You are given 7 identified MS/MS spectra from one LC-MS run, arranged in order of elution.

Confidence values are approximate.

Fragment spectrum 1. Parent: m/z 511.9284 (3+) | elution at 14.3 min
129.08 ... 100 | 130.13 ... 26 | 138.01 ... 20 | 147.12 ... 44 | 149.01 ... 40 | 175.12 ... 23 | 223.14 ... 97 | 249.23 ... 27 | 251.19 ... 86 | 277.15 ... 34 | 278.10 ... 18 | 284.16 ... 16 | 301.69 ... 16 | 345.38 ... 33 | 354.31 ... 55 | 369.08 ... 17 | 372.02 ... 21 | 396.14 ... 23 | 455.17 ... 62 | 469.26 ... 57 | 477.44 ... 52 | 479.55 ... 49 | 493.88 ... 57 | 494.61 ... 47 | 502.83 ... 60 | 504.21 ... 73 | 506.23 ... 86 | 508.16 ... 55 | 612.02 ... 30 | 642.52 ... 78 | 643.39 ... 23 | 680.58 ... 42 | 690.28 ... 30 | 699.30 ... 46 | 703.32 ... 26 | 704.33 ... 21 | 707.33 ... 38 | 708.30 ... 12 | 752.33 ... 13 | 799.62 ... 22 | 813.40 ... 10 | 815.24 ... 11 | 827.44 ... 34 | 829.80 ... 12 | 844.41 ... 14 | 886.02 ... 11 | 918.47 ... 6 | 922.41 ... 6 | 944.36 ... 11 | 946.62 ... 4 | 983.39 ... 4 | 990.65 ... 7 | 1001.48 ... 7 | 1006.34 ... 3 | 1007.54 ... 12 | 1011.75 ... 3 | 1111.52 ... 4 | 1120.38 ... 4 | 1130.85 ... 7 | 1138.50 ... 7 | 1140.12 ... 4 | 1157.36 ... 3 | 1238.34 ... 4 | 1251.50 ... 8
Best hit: HIYLYHHTQGHK (prob. 0.99)
Modifications: none; Organism: Mus musculus; Precursor neutral mass: 1532.763 Da
Peak identities: 129.08 (y1-H2O), 147.12 (y1), 223.14 (a2), 251.19 (b2), 284.16 (y2), 354.31 (y6++), 396.14 (b3-H2O), 469.26 (y4), 504.21 (y8++), 506.23 (p-H2O+++), 642.52 (y10++), 690.28 (b5), 699.30 (y11++), 707.33 (y6), 708.30 (y6 isotope), 827.44 (b6), 844.41 (y7), 946.62 (b7-H2O), 1007.54 (y8)

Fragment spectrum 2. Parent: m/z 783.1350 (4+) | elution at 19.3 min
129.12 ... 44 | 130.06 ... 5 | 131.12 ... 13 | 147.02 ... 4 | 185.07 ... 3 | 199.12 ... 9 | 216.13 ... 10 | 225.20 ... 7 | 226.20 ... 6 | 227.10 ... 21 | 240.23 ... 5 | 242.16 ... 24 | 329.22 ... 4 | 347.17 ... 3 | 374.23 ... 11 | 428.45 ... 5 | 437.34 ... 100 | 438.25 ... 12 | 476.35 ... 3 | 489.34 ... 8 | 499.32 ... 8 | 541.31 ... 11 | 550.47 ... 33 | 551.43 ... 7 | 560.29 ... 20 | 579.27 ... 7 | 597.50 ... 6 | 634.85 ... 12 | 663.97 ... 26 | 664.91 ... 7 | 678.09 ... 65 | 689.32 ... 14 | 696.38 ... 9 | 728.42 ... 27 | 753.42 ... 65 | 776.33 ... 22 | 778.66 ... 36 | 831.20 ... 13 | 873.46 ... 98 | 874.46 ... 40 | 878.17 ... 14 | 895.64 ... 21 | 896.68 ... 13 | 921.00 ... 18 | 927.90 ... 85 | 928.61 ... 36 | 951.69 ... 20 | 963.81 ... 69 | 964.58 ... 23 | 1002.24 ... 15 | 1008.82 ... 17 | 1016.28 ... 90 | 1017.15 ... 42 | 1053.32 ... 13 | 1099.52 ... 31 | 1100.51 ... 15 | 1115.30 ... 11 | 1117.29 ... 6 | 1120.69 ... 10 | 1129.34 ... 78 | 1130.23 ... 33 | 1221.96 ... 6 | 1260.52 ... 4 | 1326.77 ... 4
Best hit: LQKELGDIQGHSRPVNEEPEPSEADAAGR (prob. 0.99)
Modifications: none; Organism: Mus musculus; Precursor neutral mass: 3128.511 Da
Peak identities: 225.20 (b2-NH3), 242.16 (b2), 374.23 (y4), 437.34 (y9++), 489.34 (y5), 499.32 (b4), 550.47 (y11++), 560.29 (y6), 634.85 (b17+++), 678.09 (b18+++), 689.32 (y7), 753.42 (b20+++), 776.33 (y8), 778.66 (p-H2O++++), 873.46 (y9), 874.46 (y9 isotope), 878.17 (b16-H2O++ or y25+++), 921.00 (y26+++), 951.69 (b17++), 963.81 (y27+++), 1016.28 (b18++), 1053.32 (y20++), 1099.52 (y11), 1100.51 (y11 isotope), 1117.29 (y21++), 1129.34 (b20++)

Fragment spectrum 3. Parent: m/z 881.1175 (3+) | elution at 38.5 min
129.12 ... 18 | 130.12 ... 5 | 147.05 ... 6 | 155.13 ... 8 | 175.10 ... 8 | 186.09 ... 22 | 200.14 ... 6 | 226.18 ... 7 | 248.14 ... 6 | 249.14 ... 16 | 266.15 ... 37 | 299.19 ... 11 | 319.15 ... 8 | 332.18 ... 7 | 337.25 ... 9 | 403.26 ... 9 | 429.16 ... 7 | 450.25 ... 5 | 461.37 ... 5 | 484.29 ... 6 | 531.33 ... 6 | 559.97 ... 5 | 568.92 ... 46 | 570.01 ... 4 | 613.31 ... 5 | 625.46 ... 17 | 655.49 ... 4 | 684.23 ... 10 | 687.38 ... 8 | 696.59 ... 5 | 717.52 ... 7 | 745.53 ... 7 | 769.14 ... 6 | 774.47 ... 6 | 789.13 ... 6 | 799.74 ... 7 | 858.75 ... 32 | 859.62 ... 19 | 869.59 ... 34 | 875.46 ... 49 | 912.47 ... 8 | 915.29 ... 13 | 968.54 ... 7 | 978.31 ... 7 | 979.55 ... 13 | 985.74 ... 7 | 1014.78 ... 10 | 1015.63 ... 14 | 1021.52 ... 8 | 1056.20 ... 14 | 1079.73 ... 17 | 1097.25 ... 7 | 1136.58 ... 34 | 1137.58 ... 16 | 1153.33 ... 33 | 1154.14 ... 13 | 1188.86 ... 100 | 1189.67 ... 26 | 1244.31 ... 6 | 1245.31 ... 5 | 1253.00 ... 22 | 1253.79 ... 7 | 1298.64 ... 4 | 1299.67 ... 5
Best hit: HQAFEAELSANQSRIDALEKAGQK (prob. 0.99)
Modifications: none; Organism: Mus musculus; Precursor neutral mass: 2640.331 Da
Peak identities: 129.12 (y1-H2O), 147.05 (y1), 248.14 (b2-H2O), 249.14 (b2-NH3), 266.15 (b2), 319.15 (b3-H2O), 332.18 (y3), 337.25 (b3), 403.26 (y4), 484.29 (b4), 531.33 (y5), 613.31 (b5), 684.23 (b6), 858.75 (y16++), 875.46 (p-H2O+++), 915.29 (y17++), 979.55 (y18++), 1056.20 (b19++), 1079.73 (y20++), 1153.33 (y21++), 1188.86 (y22++), 1253.00 (y23++)

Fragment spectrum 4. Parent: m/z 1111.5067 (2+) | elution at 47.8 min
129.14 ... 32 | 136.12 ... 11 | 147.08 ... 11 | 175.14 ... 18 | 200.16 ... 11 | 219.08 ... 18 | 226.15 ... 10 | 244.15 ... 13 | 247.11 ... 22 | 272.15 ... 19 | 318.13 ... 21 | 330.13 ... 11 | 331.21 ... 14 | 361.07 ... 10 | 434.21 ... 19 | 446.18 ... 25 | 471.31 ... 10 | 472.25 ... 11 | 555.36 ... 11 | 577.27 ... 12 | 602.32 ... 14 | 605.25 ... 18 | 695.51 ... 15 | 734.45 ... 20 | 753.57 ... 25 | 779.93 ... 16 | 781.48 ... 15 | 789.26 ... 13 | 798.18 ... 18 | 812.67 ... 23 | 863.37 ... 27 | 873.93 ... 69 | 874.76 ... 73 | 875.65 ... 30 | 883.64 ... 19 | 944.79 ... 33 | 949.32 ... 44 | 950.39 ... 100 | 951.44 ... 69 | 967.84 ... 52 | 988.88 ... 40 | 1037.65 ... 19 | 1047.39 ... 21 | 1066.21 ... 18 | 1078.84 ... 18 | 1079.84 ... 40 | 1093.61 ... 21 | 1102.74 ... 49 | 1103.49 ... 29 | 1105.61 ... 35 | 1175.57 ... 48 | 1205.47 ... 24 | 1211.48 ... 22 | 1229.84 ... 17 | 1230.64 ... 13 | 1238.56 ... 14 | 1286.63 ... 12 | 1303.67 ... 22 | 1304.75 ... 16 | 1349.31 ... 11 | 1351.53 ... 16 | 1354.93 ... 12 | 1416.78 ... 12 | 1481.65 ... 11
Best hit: DMAQMNDLQAQIEESNKEK (prob. 0.99)
Modifications: none; Organism: Mus musculus; Precursor neutral mass: 2220.999 Da
Peak identities: 129.14 (y1-H2O), 147.08 (y1), 219.08 (a2), 247.11 (b2), 318.13 (b3), 446.18 (b4), 577.27 (b5), 605.25 (y5), 734.45 (y6), 789.26 (b7-NH3), 863.37 (y7), 988.88 (y17++), 1047.39 (b9), 1102.74 (p-H2O++), 1175.57 (y10), 1286.63 (y11-NH3), 1303.67 (y11), 1304.75 (y11 isotope), 1416.78 (y12)

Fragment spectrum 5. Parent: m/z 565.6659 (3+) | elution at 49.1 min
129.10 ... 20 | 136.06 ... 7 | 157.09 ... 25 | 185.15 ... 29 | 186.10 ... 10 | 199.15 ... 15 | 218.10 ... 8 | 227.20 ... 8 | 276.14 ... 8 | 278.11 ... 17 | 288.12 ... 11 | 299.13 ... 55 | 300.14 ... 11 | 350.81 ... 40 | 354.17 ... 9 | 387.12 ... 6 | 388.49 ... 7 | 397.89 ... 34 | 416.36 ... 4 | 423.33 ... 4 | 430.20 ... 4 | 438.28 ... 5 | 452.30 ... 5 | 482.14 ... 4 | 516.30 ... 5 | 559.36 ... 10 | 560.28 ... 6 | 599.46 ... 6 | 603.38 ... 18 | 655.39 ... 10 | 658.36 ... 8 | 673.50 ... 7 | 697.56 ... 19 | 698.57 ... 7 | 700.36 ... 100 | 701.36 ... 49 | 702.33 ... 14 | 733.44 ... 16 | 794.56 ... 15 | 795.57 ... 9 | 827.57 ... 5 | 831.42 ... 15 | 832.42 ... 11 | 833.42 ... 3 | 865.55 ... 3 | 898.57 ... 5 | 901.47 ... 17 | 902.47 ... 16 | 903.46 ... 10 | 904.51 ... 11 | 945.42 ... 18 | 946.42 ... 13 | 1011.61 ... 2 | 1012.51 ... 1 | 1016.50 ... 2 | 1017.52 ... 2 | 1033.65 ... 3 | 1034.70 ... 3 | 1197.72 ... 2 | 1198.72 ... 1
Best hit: DDGVFKAPAPPLKVIK (prob. 0.90)
Modifications: none; Organism: Mus musculus; Precursor neutral mass: 1693.976 Da
Peak identities: 129.10 (y1-H2O), 288.12 (b3), 387.12 (b4), 397.89 (y7++), 482.14 (y9++), 516.30 (b5-H2O), 655.39 (y12++), 697.56 (y6), 698.57 (y6 isotope), 733.44 (b7), 794.56 (y7), 795.57 (y7 isotope), 865.55 (y8), 901.47 (b9), 1033.65 (y10)

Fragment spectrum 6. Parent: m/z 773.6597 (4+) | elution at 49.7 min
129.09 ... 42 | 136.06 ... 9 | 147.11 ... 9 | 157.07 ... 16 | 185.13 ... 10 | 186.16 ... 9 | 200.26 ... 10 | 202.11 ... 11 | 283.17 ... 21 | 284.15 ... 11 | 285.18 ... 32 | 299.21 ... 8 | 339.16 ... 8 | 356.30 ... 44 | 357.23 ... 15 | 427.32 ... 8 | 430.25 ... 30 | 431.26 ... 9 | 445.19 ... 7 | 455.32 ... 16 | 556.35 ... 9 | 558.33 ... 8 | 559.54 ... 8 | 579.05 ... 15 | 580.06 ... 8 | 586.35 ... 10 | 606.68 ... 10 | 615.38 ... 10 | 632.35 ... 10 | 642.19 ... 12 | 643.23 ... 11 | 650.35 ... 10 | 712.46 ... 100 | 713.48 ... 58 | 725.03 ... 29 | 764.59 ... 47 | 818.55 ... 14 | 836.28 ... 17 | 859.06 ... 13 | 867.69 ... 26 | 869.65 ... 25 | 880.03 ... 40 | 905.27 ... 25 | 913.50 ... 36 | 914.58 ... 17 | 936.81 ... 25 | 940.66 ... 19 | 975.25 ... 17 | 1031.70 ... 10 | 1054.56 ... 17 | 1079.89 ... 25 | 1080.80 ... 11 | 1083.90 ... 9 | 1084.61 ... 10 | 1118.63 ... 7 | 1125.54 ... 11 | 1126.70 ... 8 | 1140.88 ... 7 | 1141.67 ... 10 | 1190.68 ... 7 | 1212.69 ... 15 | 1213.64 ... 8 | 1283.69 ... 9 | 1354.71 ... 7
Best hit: GVQAVMGYKPGHGLVTAAAASAENVPGKPWK (prob. 0.99)
Modifications: none; Organism: Mus musculus; Precursor neutral mass: 3090.610 Da
Peak identities: 129.09 (a2 or y1-H2O), 136.06 (imm Y), 147.11 (y1), 157.07 (b2), 285.18 (b3), 339.16 (b4-NH3), 356.30 (b4), 357.23 (b4 isotope), 427.32 (a5), 430.25 (y3), 431.26 (y3 isotope), 455.32 (b5), 556.35 (b17+++), 558.33 (y4), 586.35 (b6), 615.38 (y5), 712.46 (y6), 713.48 (y6 isotope), 836.28 (y25+++), 869.65 (b18++), 880.03 (y26+++), 905.27 (b19++), 936.81 (y28+++), 940.66 (b20++), 975.25 (b21-H2O++), 1054.56 (y9), 1079.89 (y22++), 1125.54 (y10), 1126.70 (y10 isotope), 1140.88 (b24++), 1190.68 (b25++), 1212.69 (y11), 1213.64 (y11 isotope), 1283.69 (y12), 1354.71 (y13)

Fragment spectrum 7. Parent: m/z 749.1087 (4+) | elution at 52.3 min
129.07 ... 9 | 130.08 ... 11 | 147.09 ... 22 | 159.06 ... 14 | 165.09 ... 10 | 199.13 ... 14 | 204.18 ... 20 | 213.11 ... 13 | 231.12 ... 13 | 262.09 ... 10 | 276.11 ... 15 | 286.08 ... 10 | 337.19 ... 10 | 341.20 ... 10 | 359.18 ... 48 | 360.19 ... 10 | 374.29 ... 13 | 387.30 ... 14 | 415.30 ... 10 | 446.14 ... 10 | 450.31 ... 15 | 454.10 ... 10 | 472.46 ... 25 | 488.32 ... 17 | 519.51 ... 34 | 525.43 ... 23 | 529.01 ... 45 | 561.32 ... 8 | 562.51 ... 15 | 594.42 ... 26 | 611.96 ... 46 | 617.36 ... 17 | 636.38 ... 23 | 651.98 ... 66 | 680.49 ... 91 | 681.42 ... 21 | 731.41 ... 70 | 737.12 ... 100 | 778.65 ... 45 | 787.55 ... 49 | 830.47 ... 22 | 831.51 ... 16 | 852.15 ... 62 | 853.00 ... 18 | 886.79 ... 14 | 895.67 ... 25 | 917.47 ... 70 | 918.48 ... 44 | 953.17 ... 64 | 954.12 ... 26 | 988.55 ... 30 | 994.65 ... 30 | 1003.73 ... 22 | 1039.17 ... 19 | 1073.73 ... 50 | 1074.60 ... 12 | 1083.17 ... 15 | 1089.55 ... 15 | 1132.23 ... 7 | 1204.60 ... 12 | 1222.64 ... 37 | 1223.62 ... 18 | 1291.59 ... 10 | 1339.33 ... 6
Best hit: RRTDEDAVLMDGLTESDTASVNENGLGK (prob. 0.99)
Modifications: none; Organism: Mus musculus; Precursor neutral mass: 2992.406 Da
Peak identities: 129.07 (a1 or y1-H2O), 130.08 (y1-NH3), 147.09 (y1), 159.06 (y3++), 204.18 (y2), 374.29 (y4), 387.30 (b6++), 472.46 (b8++), 488.32 (y5), 525.43 (b14+++), 529.01 (b9++), 594.42 (b10++), 617.36 (y6), 651.98 (b11++), 680.49 (b12++), 731.41 (y7), 737.12 (b13++), 778.65 (b14-H2O++), 787.55 (b14++), 830.47 (y8), 852.15 (b15++), 895.67 (b16++), 917.47 (y9), 918.48 (y9 isotope), 953.17 (b17++), 988.55 (y10), 994.65 (b18-H2O++), 1003.73 (b18++), 1039.17 (b19++), 1073.73 (b20-H2O++), 1089.55 (y11), 1132.23 (b21++), 1204.60 (y12), 1291.59 (y13), 1339.33 (b25++)

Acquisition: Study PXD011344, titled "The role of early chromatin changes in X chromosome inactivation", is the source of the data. Organism: Mus musculus. Sample details: strain: TX1072 female embryonic stem cell line or derived clone; material: embryonic stem cell nuclear extract; extract: anti-FLAG immunoprecipitation, on-bead digest. Digestion enzyme: trypsin. For these measurements the instrument was Orbitrap Fusion and fragmentation was done by HCD. MS2 resolution: low (0.5 m/z tolerance).